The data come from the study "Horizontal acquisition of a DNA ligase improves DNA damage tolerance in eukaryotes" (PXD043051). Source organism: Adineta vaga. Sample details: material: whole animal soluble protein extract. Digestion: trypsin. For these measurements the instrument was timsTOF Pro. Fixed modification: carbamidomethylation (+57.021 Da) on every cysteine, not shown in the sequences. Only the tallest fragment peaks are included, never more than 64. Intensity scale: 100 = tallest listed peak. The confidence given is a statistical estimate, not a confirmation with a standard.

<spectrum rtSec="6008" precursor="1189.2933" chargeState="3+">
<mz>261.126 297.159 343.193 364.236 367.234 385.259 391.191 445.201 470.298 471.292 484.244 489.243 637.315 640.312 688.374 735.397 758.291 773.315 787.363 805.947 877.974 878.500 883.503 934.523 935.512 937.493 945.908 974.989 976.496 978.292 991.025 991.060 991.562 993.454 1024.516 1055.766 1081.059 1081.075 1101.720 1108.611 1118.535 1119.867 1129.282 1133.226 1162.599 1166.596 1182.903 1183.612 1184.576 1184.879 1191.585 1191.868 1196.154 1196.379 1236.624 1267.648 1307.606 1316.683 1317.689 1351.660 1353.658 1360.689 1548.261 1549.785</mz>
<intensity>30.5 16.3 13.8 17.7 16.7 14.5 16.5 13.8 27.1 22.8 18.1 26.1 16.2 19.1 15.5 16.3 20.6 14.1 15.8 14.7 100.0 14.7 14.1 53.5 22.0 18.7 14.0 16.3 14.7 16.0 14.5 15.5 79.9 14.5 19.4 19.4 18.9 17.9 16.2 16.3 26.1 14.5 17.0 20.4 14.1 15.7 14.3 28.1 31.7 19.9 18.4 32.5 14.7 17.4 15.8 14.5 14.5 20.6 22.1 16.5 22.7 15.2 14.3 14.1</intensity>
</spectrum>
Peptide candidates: unknown